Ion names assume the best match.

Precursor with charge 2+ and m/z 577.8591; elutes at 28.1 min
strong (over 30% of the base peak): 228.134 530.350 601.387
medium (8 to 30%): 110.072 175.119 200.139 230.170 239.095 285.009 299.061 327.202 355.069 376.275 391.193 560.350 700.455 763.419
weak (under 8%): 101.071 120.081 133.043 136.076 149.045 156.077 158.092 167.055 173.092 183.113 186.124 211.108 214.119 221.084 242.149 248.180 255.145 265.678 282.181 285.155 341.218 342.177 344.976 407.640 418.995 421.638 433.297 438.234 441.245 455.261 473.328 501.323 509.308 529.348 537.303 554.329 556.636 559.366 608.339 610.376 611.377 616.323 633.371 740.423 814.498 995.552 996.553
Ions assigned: 530.350 = y3; 601.387 = y4; 228.134 = b2; 230.170 = cleaved tag; 376.275 = y1; 327.202 = int(LNV); 200.139 = a2; 700.455 = y5; 214.119 = int(NV); 433.297 = y2; 341.218 = b3; 814.498 = y6; 342.177 = int(NLN); 554.329 = b5; 441.245 = int(NLNV); 438.234 = b4-NH3; 455.261 = b4; 211.108 = b2-NH3; 285.155 = int(NVA); 186.124 = int(NV-CO); 608.339 = b6-NH3; 537.303 = b5-NH3
Best hit: LNLNVAPGK[TMT6plex] - firm
Mods: a TMT 6/10/11-plex tag on K9
Mass error: +1.3 ppm
Matched intensity: 57%
Cleavages seen: 7 of 8
Protein: HPF/RaiA family ribosome-associated protein (DQK91_18340, A0A6P1ZBH0)
Residues: 61-69
Protein's organism: Oceanidesulfovibrio marinus

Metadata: The sample was prepared from Oceanidesulfovibrio marinus. Recorded for this sample: run type: fraction series; strain: CS1; material: cells. Protease for the digest: trypsin. Instrument: Q Exactive Plus (fragmentation by HCD).